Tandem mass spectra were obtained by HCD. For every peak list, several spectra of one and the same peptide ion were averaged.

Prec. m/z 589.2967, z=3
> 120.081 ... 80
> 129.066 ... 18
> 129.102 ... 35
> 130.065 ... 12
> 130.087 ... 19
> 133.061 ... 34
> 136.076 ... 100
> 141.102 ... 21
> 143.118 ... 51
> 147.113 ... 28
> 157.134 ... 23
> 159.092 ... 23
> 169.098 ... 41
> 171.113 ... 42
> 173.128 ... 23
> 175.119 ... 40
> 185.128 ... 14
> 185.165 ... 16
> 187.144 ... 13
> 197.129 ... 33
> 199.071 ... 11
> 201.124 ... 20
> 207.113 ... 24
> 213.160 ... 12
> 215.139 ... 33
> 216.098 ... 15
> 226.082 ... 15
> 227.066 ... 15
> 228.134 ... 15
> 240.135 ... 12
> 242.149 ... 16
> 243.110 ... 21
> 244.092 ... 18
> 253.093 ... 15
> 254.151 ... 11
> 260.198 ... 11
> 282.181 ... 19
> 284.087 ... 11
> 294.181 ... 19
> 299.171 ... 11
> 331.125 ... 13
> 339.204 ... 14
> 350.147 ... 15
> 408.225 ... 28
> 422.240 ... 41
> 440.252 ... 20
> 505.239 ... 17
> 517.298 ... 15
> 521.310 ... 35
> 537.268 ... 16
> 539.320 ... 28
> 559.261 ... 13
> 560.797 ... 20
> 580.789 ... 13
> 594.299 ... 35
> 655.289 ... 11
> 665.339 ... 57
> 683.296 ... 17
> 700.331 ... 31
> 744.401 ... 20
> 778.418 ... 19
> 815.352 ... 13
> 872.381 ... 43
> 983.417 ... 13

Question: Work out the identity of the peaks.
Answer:
y1 +K	147.113
y2 +F	294.181
y3 +N	408.225
y4 +E	537.268
y5 +Y	700.331
y6 +D	815.352
y7 +G	872.381
b2 +PA	169.098
b3 +I	282.181
b4 +G	339.204
b5 +T	440.252
b6 +V	539.320
y1-H2O	129.102
y1-NH3	130.087
y8-NH3	983.417
b5-H2O	422.240
b6-H2O	521.310
a2	141.102
internal IG-CO	143.118
internal AI-CO	157.134
internal IG	171.113
internal TV-CO	173.128
internal AI	185.128
internal VL-CO	185.165
internal TV	201.124
internal VL	213.160
internal EN-CO	216.098
internal EN-H2O	226.082
internal LN	228.134
internal AIG	242.149
internal NQ	243.110
internal EN	244.092
imm. F	120.081
imm. Y	136.076

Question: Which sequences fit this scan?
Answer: PAIGTVLNQGDYENFK
Chance of being right: 99%
Lower-ranked matches: none close

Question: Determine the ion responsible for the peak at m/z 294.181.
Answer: m/z 294.181 represents y2, namely the last 2 residues (FK), charge 1+.

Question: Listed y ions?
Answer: y1, y2, y3, y4, y5, y6 and y7.

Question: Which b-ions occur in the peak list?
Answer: b2, b3, b4, b5 and b6.